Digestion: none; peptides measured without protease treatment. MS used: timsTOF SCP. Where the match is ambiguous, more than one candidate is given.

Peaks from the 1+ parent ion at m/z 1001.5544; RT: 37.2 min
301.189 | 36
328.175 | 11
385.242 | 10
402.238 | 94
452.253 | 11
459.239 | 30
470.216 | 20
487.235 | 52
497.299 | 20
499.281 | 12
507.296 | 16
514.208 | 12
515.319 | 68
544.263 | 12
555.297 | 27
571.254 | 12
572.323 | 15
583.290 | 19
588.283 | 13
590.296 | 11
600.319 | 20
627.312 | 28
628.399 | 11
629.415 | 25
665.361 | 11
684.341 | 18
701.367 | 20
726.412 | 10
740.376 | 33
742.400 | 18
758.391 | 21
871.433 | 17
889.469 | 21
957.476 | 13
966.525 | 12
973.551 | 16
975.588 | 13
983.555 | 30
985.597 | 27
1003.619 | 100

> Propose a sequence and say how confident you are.
GMANLLTGPK (prob. 99%)

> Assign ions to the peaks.
402.238 -> y4 | 515.319 -> y5 | 487.235 -> b5 | 301.189 -> y3 | 740.376 -> b8-18 | 983.555 -> prec-18 | 459.239 -> a5 | 758.391 -> b8 | 600.319 -> b6 | 470.216 -> b5-17 | 701.367 -> b7 | 583.290 -> b6-17 | 684.341 -> b7-17 | 572.323 -> a6 | 628.399 -> y6 | 385.242 -> internal LLTG

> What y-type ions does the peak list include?
y3, y4, y5 and y6.

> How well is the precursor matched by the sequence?
The error is +9.6 ppm, given a calculated m/z of 1001.5448.

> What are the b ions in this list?
b5, b6, b7 and b8.

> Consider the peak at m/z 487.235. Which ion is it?
At m/z 487.235: b5, corresponding to the first 5 residues (GMANL), charge 1+.